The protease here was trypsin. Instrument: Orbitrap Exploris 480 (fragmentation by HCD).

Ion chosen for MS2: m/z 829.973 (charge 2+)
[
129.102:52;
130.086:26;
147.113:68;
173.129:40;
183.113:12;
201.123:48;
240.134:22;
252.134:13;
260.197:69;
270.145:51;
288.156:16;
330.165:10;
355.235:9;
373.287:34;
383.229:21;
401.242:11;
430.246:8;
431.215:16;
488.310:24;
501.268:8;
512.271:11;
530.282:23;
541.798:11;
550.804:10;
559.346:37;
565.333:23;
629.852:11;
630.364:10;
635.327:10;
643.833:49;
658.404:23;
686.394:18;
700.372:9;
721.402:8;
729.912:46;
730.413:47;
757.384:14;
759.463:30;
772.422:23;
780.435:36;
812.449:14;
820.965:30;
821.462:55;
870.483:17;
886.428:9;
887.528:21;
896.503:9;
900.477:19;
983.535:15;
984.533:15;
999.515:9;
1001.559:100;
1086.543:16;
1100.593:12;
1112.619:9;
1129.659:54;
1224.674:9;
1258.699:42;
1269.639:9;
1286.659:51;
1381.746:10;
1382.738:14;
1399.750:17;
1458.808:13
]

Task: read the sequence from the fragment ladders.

The precursor ion at m/z 829.973 carries charge 2+, so its neutral mass is 1657.931 Da.

y ions: C-terminus first, starting mass water plus a proton (19.018):
y1 147.113: +128.095 = K
y2 260.197: +113.084 = L/I
y4 488.310: +228.113 = perhaps D + L/I, or E + V, or M + P (order unknown)
y5 559.346: +71.036 = A
y7 759.463: +200.117 = perhaps L/I + S, or T + V (order unknown)
y8 887.528: +128.065 = Q
y9 1001.559: +114.031 = N
y10 1129.659: +128.100 = K
y11 1258.699: +129.040 = E
y13 1458.808: +200.109 = perhaps L/I + S, or T + V (order unknown)
From: last y ion; to: whole peptide (MH+); difference: 200.13 = perhaps L/I + S, or T + V (order unknown)

b series read N-terminus first; origin at a proton (1.007):
b2 201.123: +200.116 = perhaps L/I + S, or T + V (order unknown)
b3 288.156: +87.033 = S
b4 401.242: +113.086 = L/I
b5 530.282: +129.040 = E
b7 772.422: +242.140 = perhaps E + L/I, or K + N (order unknown)
b8 900.477: +128.055 = Q
b10 1100.593: +200.116 = perhaps L/I + S, or T + V (order unknown)
b ion 1286.659: +186.066 = perhaps W, or A + D, or E + G (order unknown)
b ion 1399.750: +113.091 = L/I
From the last b ion to the whole peptide (MH+, less water): 241.18 = perhaps K + L/I (order unknown)

Given the precursor mass, the b ion at 1286.659 and the y ion at 488.310 break bonds that are 115.02 apart: D

These singly charged ions give only part of the sequence: [200.116]SLEKNQ[200.116]ADLLK. L = Leu or Ile.

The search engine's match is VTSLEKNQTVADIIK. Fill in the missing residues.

200.116 = VT (calculated 200.116)
200.116 = TV (calculated 200.116)
Whole peptide: calculated 1657.925 Da, measured 1657.931.

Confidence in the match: confident
Identified fragments:
y(1)-H2O	129.102
y(1)-NH3	130.086
y(1)	147.113
a(2)	173.129
b(2)-H2O	183.113
b(2)	201.123
y(2)	260.197
b(3)-H2O	270.145
b(3)	288.156
int. SLE	330.165
b(4)-H2O	383.229
b(4)	401.242
int. TSLE	431.215
y(4)	488.310
b(9) 2+	501.268
b(5)-H2O	512.271
b(5)	530.282
b(10)-H2O 2+	541.798
b(10) 2+	550.804
y(5)	559.346
y(10) 2+	565.333
y(11) 2+	629.852
b(12)-NH3 2+	635.327
b(12) 2+	643.833
y(12) 2+	686.394
b(13) 2+	700.372
y(13)-NH3 2+	721.402
y(13) 2+	729.912
y(13) 2+ 13C	730.413
y(7)	759.463
b(7)	772.422
y(14) 2+	780.435
precursor-H2O 2+	820.965
precursor-NH3 2+	821.462
y(8)-NH3	870.483
y(8)	887.528
b(8)	900.477
y(9)-NH3	984.533
y(9)	1001.559
b(10)	1100.593
y(10)-NH3	1112.619
y(10)	1129.659
y(11)	1258.699
b(12)-NH3	1269.639
b(12)	1286.659
b(13)-H2O	1381.746
b(13)-H2O 13C	1382.738
b(13)	1399.750
y(13)	1458.808